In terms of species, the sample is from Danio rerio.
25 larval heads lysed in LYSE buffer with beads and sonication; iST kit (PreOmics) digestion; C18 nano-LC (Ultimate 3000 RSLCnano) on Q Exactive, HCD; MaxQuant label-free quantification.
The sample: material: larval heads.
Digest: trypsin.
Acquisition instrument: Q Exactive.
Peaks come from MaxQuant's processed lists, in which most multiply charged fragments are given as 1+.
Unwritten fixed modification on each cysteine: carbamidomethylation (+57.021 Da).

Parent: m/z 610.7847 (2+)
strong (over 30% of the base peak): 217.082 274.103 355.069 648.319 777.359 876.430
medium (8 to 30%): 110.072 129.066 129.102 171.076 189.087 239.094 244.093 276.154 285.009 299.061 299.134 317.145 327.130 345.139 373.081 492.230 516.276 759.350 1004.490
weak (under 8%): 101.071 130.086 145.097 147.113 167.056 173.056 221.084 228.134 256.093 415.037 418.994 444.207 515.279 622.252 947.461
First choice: TDGAVEGVSEEK
Match probability: 99%
Mods: none; Theoretical neutral mass: 1219.5568 Da; Cleavages seen: 8 of 11; Protein: Myristoylated alanine-rich C-kinase substrate (marcksa, G4XPM4); Taxon: Danio rerio; Observed mass: 1219.555 Da; Order not shown by the fragments: T1-D2, G7-V8, S9-E10
Assigned peaks: 147.113 y1+ | 276.154 y2+ | 492.230 y4+ | 648.319 y6+ | 777.359 y7+ | 876.430 y8+ | 947.461 y9+ | 1004.490 y10+ | 217.082 b2+ | 274.103 b3+ | 345.139 b4+ | 444.207 b5+ | 129.102 y1-H2O+ | 130.086 y1-NH3+ | 759.350 y7-H2O+ | 256.093 b3-H2O+ | 327.130 b4-H2O+ | 189.087 a2+ | 317.145 a4+ | 101.071 internal GA-CO | 129.066 internal GA | 173.056 internal DG | 228.134 internal GAV | 244.093 internal DGA